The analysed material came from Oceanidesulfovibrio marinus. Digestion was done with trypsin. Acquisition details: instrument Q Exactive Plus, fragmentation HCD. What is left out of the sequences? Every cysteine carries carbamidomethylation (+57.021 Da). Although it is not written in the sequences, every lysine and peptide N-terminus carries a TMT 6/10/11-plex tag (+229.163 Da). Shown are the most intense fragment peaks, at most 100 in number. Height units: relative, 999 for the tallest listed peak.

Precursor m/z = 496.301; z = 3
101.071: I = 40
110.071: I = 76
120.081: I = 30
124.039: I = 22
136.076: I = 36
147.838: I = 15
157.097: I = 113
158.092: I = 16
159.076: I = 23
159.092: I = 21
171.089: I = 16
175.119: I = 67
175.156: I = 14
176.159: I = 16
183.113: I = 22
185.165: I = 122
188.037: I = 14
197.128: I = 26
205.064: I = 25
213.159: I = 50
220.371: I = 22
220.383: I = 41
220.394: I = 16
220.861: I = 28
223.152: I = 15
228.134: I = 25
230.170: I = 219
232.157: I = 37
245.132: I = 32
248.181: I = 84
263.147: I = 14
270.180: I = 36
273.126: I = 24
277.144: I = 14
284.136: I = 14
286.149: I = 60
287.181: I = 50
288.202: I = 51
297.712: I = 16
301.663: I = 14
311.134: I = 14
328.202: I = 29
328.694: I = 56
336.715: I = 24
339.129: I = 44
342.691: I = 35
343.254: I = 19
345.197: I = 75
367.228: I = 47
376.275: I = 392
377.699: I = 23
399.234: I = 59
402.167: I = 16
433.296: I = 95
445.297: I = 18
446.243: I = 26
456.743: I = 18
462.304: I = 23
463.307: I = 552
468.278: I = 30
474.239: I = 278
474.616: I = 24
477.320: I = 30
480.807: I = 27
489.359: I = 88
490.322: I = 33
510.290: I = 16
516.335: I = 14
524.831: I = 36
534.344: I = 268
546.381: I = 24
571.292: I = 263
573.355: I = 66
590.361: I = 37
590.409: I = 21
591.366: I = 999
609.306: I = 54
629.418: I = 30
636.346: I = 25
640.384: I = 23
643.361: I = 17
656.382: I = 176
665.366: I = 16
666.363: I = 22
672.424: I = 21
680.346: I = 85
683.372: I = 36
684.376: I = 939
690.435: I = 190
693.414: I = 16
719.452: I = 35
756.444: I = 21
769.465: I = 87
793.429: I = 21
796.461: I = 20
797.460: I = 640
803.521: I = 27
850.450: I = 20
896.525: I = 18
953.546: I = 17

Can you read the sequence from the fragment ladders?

For the precursor at m/z 496.301 in charge state 3+, the neutral mass is 1485.881 Da.

Reading from the C-terminal end, the y series starts at water plus a proton (19.018):
y1 376.275: +357.257 = K(+229.16)
y2 463.307: +87.032 = S
y3 534.344: +71.037 = A
y4 591.366: +57.022 = G
y5 690.435: +99.069 = V
y6 803.521: +113.086 = L/I
Step from the last y ion to MH+: 683.37 = a gap of unknown composition

b-ion series, N-terminus onward, starting at 1.007 (a proton):
b1 345.197: +344.190 = D with the terminal +229.16
b2 474.239: +129.042 = E
b3 571.292: +97.053 = P
b4 684.376: +113.084 = L/I
b5 797.460: +113.084 = L/I
b6 896.525: +99.065 = V
b7 953.546: +57.021 = G
Taking water and the last b ion from MH+ leaves 515.33 = a gap of unknown composition

The peptide matched here is DEPILVGASK; its mass is calculated as 1485.881 Da. The steps do not tell L from I, so the letters chosen there are not shown by the ladders.

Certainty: 99%
Matched peaks: 591.37 y4 | 684.38 b4 | 797.46 b5 | 463.31 y2 | 376.28 y1 | 474.24 b2 | 534.34 y3 | 571.29 b3 | 230.17 tag ion | 690.44 y5 | 656.38 a4 | 185.17 internal LV-28 | 157.10 internal VG | 769.47 a5 | 345.20 b1 | 573.36 y4-18 | 213.16 internal LV | 287.18 y4-18^2 | 232.16 y2^2 | 270.18 internal LVG | 803.52 y6 | 446.24 a2 | 228.13 internal VGA | 336.72 y5-18^2 | 159.08 internal AS | 666.36 b4-18 | 672.42 y5-18 | 896.53 b6 | 445.30 y2-18 | 953.55 b7 | 223.15 y2-18^2 | 516.34 y3-18